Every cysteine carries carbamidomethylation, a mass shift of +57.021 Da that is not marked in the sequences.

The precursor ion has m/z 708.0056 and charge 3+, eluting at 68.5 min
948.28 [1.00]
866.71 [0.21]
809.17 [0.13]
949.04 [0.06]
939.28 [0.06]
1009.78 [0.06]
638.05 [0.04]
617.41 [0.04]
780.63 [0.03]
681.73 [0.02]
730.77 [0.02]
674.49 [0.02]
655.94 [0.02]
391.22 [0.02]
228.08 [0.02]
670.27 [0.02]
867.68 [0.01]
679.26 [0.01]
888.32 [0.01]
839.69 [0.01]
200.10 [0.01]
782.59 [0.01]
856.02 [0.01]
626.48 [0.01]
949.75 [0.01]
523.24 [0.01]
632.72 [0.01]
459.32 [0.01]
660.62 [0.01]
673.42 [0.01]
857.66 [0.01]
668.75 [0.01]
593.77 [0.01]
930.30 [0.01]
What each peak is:
617.41	y5+
638.05	y11++
780.63	y13++
809.17	y14++
866.71	y15++
948.28	y16++
Possible peptides:
1) NIYDGWVNDSDLIGTHFR [very high, 99%]
Modifications: none; Formula: C95H136N26O30; Precursor mass error: +1.6 ppm; Matched intensity: 74%; Bonds covered: 6 of 17; Neutral mass: 2120.995 Da

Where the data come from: Enzyme used for proteolysis: trypsin. Fragment tolerance: 0.5 m/z.